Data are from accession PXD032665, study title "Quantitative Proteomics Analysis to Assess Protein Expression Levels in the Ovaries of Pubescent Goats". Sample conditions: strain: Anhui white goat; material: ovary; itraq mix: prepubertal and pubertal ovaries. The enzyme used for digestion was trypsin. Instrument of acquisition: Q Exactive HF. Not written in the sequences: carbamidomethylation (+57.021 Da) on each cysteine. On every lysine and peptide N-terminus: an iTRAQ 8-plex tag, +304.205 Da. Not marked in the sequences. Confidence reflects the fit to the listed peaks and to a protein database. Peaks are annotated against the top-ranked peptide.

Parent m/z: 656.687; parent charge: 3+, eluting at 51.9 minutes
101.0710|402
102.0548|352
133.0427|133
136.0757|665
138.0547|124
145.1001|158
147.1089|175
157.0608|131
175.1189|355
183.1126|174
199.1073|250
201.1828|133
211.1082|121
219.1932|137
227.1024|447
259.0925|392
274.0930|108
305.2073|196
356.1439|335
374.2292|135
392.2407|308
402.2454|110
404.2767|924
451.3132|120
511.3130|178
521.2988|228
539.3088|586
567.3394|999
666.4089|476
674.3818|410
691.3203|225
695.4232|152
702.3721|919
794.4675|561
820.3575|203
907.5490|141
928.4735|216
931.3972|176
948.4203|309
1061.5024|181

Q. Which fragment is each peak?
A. 175.1189 y1, 402.2454 y3, 691.3203 y5, 820.3575 y6, 948.4203 y7, 1061.5024 y8, 404.2767 b1, 567.3394 b2, 666.4089 b3, 794.4675 b4, 907.5490 b5, 931.3972 y7-17, 101.0710 imm Q, 102.0548 imm E, 133.0427 imm C(cam), 136.0757 imm Y

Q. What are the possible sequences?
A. VYVQLIQECENLR (secure, 99%)

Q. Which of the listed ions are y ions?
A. y1, y3, y5, y6, y7 and y8.

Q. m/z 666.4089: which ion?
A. m/z 666.4089 is assigned as b3, that is, the first 3 residues (VYV), charge 1+.

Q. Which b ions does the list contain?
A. b1, b2, b3, b4 and b5.

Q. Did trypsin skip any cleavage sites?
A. Missed sites: 0.